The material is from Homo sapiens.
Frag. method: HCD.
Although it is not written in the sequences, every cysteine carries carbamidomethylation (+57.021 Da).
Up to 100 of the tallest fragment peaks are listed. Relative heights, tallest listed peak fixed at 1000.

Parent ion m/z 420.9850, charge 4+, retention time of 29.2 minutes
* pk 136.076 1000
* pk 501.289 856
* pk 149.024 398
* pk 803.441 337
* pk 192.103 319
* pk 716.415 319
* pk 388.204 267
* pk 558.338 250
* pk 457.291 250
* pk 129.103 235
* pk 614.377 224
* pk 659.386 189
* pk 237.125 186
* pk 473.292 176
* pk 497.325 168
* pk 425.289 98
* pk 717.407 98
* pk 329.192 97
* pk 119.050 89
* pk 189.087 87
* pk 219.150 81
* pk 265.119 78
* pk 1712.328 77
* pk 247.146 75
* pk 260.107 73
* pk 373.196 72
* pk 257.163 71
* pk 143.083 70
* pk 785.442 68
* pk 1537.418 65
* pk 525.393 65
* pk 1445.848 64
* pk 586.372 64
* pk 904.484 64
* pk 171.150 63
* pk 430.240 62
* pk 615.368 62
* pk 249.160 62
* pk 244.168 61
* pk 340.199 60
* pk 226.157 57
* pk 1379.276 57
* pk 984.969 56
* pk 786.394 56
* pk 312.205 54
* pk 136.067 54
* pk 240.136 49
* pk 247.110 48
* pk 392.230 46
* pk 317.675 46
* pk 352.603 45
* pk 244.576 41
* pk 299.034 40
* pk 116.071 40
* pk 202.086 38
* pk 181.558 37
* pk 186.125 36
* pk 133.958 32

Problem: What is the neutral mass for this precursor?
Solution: 1679.911 Da; that is (m/z − 1.00728) times 4.

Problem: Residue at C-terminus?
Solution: Lysine, symbol K.

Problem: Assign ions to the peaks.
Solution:
ion	m/z
y(2)	244.168
y(4)	457.291
y(5)	558.338
y(6)	659.386
y(7)	716.415
y(8)	803.441
y(9)	904.484
b(2)	186.125
b(3)	257.163
b(4)	388.204
b(5)	501.289
b(6)	614.377
y(1)-H2O	129.103
y(2)-H2O	226.157
y(8)-H2O	785.442
b(3)-NH3	240.136
a(5)	473.292
int. TS	189.087
int. YT-CO	237.125
int. YT-H2O	247.110
int. GAM	260.107
int. YT	265.119
int. GAMI	373.196
immonium Y	136.076

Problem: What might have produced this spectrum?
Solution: KGAMIIYTSGTTGRPK
Confidence: very strong, 99%